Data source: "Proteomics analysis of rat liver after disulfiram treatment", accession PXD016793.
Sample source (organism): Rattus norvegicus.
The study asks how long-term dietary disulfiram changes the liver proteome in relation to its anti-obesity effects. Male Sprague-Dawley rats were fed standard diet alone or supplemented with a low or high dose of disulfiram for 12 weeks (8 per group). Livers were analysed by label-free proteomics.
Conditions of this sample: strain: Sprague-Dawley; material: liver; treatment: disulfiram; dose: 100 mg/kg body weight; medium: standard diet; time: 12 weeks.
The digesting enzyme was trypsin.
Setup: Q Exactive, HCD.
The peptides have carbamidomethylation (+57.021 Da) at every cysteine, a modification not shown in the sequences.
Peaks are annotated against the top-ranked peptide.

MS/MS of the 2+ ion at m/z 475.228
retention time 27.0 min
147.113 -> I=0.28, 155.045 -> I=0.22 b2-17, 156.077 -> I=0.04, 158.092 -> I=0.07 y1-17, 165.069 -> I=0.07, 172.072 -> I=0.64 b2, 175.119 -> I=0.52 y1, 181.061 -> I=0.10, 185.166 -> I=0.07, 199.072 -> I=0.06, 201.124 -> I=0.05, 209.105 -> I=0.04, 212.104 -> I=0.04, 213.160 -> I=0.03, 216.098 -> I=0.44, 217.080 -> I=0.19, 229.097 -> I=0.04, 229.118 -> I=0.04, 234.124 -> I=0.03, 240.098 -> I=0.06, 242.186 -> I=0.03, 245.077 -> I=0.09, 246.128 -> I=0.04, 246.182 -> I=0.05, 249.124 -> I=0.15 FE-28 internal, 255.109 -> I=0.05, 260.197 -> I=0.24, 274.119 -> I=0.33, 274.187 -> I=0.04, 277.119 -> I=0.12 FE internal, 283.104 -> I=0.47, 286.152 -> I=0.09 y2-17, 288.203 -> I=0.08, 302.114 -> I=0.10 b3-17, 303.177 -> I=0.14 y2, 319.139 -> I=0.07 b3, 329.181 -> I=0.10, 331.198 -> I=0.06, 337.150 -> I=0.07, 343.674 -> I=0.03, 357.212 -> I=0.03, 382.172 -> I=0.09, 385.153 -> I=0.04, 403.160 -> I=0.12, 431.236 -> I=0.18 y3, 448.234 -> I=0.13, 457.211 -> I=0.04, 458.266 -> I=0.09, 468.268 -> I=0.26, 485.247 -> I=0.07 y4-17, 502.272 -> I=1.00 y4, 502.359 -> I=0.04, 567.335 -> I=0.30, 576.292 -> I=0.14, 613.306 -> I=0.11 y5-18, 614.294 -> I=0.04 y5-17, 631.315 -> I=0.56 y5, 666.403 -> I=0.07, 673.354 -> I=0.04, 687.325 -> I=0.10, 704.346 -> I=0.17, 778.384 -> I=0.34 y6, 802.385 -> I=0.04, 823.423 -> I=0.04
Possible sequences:
1) GNFEAQQR - 0.99
Chemical formula: C39H60N14O14
Intensity explained: 47%
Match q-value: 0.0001
Organism: Rattus norvegicus